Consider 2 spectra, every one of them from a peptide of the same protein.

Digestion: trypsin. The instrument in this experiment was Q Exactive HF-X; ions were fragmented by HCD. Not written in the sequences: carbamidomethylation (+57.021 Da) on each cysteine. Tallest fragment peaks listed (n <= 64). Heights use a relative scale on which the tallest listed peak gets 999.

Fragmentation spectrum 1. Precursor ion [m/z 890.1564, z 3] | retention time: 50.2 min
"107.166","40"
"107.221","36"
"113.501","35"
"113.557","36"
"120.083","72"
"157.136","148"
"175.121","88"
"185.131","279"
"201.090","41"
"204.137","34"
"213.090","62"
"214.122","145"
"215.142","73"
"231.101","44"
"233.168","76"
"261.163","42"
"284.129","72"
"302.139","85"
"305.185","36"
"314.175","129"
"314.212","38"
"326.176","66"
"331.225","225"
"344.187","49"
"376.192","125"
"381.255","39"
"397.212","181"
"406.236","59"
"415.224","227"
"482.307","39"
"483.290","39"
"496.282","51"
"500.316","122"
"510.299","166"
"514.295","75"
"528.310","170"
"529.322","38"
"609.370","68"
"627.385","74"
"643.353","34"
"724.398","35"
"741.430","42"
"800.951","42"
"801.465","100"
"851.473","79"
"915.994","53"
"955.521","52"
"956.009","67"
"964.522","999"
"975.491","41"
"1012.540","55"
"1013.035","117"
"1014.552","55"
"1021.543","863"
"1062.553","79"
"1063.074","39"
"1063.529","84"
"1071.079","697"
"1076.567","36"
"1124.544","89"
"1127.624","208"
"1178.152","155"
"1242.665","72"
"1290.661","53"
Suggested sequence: LAETLVNPETGEIVASKDEILDRR
Estimated probability: 0.99
Fragment matches:
y1 175.121
y2 331.225
y6 801.465
y14++ 800.951
y15++ 851.473
y16++ 915.994
y17++ 964.522
y18++ 1021.543
y19++ 1071.079
y20++ 1127.624
y21++ 1178.152
y22++ 1242.665
b2 185.131
b3 314.175
b4 415.224
b5 528.310
b6 627.385
b7 741.430
y17-H2O++ 955.521
y17-NH3++ 956.009
y18-H2O++ 1012.540
y18-NH3++ 1013.035
b4-H2O 397.212
b5-H2O 510.299
b6-H2O 609.370
b7-NH3 724.398
a2 157.136
a5 500.316
internal AE 201.090
internal ET-H2O 213.090
internal VN 214.122
internal TL 215.142
internal ET 231.101
internal AET-H2O 284.129
internal AET 302.139
internal TLV 314.212
internal ETL-H2O 326.176
internal ETL 344.187

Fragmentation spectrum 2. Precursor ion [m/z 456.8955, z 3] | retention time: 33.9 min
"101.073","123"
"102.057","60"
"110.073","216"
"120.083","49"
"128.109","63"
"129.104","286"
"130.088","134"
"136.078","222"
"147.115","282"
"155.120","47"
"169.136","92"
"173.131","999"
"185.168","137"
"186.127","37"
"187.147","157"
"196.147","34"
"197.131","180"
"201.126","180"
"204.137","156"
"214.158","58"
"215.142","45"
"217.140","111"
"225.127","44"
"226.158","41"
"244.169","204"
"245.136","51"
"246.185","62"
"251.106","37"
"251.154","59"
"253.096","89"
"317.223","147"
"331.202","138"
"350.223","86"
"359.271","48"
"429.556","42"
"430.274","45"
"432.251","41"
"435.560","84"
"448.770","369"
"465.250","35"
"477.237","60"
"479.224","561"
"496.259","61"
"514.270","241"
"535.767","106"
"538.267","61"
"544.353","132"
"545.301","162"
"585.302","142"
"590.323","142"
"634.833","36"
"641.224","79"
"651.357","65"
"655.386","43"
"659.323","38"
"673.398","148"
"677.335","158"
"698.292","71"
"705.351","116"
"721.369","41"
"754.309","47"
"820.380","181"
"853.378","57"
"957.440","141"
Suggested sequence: ERLDYM(ox)DVSPK
Estimated probability: 0.99
Fragment matches:
y1 147.115
y2 244.169
y3 331.202
y4 430.274
y5 545.301
b4 514.270
b5 677.335
y1-H2O 129.104
y1-NH3 130.088
y2-H2O 226.158
b4-H2O 496.259
b5-H2O 659.323
a1 102.057
precursor-CH4SO+++ 435.560
immonium Y 136.078

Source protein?
DNA-directed RNA polymerase subunit beta (rpoB, A0A1D2JV75, Brochothrix thermosphacta).

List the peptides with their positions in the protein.
LAETLVNPETGEIVASKDEILDRR (290-313), ERLDYMDVSPK (604-614).

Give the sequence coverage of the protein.
3%, that is 35 of 1186 residues.